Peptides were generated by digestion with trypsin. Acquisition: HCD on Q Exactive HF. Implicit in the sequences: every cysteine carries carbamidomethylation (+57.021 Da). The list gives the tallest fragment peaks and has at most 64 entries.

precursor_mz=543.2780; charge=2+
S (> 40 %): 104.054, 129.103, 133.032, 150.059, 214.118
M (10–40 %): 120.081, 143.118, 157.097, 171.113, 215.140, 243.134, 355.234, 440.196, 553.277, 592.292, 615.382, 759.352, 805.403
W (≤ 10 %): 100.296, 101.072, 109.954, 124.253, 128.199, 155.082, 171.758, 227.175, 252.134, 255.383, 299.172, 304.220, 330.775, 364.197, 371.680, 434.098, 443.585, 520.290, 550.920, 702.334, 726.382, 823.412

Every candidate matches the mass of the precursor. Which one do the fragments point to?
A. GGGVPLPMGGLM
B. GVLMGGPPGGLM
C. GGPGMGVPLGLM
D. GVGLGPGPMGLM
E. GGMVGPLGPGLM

Final answer: D, GVGLGPGPMGLM. b and y ions matched: 2 for A, 3 for B, 2 for C, 6 for D and 2 for E.

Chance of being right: 0.99
Peak labels:
* 150.059 = y1
* 104.054 = immonium M
* 214.118 = b3
* 129.103 = a2
* 143.118 = internal GL-CO
* 157.097 = b2
* 171.113 = internal GL
* 440.196 = internal PGPMG
* 805.403 = b10-H2O
* 553.277 = internal PGPMGL
* 759.352 = y8
* 702.334 = y7
* 155.082 = internal GP
* 823.412 = b10
* 520.290 = b7-H2O
* 252.134 = internal PGP